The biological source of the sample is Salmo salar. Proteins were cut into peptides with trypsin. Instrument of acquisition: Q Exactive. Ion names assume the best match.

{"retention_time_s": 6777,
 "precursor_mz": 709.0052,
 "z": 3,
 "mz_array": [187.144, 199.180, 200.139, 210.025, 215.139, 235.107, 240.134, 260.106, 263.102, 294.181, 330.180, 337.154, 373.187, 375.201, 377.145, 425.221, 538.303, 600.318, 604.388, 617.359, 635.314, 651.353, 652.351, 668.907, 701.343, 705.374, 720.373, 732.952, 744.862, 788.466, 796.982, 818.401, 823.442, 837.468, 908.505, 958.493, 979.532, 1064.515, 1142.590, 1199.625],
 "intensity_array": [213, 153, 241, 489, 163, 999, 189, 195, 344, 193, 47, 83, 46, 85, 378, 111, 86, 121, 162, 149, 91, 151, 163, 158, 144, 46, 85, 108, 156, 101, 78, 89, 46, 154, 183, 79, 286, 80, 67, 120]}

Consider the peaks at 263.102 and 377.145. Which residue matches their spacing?
Between the peaks lies a gap of 114.043, matching asparagine (N), for which the residue mass is 114.043.

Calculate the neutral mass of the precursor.
2123.994 Da [(m/z − 1.00728) × 3].

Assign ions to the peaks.
ion	m/z
a2	235.107
b2	263.102
y2	294.181
int. FNL	375.201
b3	377.145
y3	425.221
y4	538.303
y10(2+)	600.318
y5-NH3	635.314
y5	652.351
y12(2+)	701.343
y13(2+)	744.862
y14(2+)	818.401
y6	837.468
y7	908.505
y8	979.532
y9	1142.590
y10	1199.625

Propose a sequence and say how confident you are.
DFNLFSSDGYAAK[+57.0215]NLMFK
How sure: highly likely

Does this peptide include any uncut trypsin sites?
No missed sites.